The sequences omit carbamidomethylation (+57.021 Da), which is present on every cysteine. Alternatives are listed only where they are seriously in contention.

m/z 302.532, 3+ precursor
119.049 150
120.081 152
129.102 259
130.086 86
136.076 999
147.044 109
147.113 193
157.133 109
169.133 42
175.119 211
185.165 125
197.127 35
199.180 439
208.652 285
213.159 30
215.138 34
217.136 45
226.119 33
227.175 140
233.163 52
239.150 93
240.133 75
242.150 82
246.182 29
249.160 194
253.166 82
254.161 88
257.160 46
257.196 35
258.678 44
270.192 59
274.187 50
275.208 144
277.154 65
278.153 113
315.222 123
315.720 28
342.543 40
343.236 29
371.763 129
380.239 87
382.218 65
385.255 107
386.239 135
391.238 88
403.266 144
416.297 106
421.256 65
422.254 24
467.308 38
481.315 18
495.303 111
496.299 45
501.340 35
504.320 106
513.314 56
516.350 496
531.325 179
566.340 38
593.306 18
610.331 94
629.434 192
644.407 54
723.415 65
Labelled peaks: Y immonium 136.076, y4 516.350, int(LL-CO) 199.180, y1-H2O 129.102, a2 249.160, y1 147.113, y5 629.434, y2 275.208, y3 403.266, int(LL) 227.175, y3-NH3 386.239, y6²⁺ 371.763, y5²⁺ 315.222, y3-H2O 385.255, b6²⁺ 380.239, y1-NH3 130.086, int(IQ) 242.150, b2 277.154, int(QK) 257.160, y4²⁺ 258.678, y2-H2O 257.196
Best hit: YLLIQKK
ID confidence: 99%
Close rivals: none in contention
Modifications: none
Chemical formula: C44H76N10O10
Backbone bonds with an ion: 6 of 6
Source protein: Solute carrier family 2, facilitated glucose transporter member 5 (SLC2A5, P22732)
Residues: 219-225
Neutral mass: 904.574 Da
Order not fixed by the main ion series: none

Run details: The origin of the sample is Homo sapiens. The proteins underwent trypsin digestion. Which fragmentation method? HCD.